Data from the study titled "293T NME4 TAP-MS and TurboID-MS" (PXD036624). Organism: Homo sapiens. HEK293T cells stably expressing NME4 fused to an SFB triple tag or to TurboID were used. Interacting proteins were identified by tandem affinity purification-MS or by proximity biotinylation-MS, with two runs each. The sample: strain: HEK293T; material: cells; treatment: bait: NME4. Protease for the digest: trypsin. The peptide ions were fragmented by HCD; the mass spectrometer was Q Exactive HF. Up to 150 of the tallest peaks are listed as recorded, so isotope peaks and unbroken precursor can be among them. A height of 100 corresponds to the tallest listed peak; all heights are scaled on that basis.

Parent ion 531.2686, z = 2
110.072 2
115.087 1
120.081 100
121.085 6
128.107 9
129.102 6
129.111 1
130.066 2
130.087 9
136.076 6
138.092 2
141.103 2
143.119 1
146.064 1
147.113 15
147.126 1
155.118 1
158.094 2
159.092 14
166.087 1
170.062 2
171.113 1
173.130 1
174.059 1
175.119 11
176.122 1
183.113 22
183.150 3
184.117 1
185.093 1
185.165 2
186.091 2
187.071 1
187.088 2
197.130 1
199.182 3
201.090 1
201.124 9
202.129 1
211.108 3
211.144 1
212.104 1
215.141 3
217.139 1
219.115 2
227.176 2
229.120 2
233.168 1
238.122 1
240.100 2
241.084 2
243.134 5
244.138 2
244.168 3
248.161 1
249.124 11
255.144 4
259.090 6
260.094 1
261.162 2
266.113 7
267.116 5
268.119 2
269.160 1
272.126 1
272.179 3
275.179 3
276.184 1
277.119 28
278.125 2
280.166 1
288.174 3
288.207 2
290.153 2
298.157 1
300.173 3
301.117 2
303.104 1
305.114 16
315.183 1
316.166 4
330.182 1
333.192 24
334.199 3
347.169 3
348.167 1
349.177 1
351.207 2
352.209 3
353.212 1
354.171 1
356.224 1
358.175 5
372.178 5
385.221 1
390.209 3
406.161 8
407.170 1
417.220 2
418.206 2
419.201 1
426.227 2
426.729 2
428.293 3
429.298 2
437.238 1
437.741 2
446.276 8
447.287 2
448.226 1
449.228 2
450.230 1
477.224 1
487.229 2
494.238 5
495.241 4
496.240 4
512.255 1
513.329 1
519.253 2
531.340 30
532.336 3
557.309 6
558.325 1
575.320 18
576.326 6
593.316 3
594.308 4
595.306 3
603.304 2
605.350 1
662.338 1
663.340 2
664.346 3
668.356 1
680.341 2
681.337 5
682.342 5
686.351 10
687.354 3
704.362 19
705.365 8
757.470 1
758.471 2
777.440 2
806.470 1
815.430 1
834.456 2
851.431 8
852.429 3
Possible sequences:
- [Gln->pyro-Glu]-QVFEELWK | 99%
Mods: cyclisation to pyroglutamate on the N-terminus | Formula: C52H72N10O14 | Calculated mass: 1060.5229 Da | Precursor error: -0.3 ppm | Bond coverage: 6 of 7 | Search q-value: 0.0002 | From protein: Glutamyl-tRNA(Gln) amidotransferase subunit B, mitochondrial (GATB, O75879) | Species: Homo sapiens | Observed mass: 1060.523 Da | Order not shown by the fragments: Q1-V2
Annotation:
* 120.081 = imm F
* 121.085 = imm F isotope
* 129.102 = y1-H2O
* 130.087 = y1-NH3
* 147.113 = y1
* 159.092 = imm W
* 183.113 = a2
* 184.117 = a2 isotope
* 211.108 = b2
* 215.141 = EL-CO internal
* 243.134 = EL internal
* 244.138 = EL internal isotope
* 249.124 = FE-CO internal
* 277.119 = FE internal
* 278.125 = FE internal isotope
* 300.173 = LW internal
* 315.183 = y2-H2O
* 316.166 = y2-NH3
* 330.182 = a3
* 333.192 = y2
* 358.175 = b3
* 372.178 = EEL internal
* 406.161 = FEE internal
* 446.276 = y3
* 557.309 = y4-H2O
* 575.320 = y4
* 576.326 = y4 isotope
* 686.351 = y5-H2O
* 687.354 = y5-H2O isotope
* 704.362 = y5
* 705.365 = y5 isotope
* 851.431 = y6
* 852.429 = y6 isotope